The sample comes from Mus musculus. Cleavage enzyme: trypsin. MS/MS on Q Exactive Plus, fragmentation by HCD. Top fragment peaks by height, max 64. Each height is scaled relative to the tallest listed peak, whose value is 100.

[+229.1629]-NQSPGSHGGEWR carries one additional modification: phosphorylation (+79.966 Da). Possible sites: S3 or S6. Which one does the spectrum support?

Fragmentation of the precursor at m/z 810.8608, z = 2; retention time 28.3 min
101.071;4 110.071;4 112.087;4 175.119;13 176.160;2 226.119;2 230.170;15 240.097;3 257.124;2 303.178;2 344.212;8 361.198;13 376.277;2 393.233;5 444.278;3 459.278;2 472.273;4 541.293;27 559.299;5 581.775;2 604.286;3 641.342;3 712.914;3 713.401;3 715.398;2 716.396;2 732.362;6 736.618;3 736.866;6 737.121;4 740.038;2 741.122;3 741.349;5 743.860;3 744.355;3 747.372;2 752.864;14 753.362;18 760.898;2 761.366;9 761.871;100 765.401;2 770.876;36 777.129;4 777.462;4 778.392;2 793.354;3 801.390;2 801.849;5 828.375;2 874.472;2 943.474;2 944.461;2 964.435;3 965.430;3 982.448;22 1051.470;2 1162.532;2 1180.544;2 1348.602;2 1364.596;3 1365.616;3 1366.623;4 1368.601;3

Answer: S3 ([+229.1629]-NQS[+79.9663]PGSHGGEWR). The modification must be on S3, not on S6, to fit b5 at 793.354, y7 at 828.375 and y9 at 982.448.

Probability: 99%
Fragment assignments: [(101.071, "immonium Q"), (110.071, "immonium H"), (112.087, "immonium R-NH3"), (175.119, "y1"), (230.170, "cleaved tag"), (344.212, "b1"), (361.198, "y2"), (444.278, "a2"), (472.273, "b2"), (541.293, "b3-H3PO4"), (581.775, "b10-H3PO4^2"), (604.286, "y5"), (741.349, "y6"), (761.871, "parent-H3PO4^2"), (793.354, "b5"), (801.849, "parent-H2O^2"), (828.375, "y7"), (964.435, "y9-H2O"), (965.430, "y9-NH3"), (982.448, "y9"), (1051.470, "y10-H3PO4"), (1162.532, "b10-H3PO4")]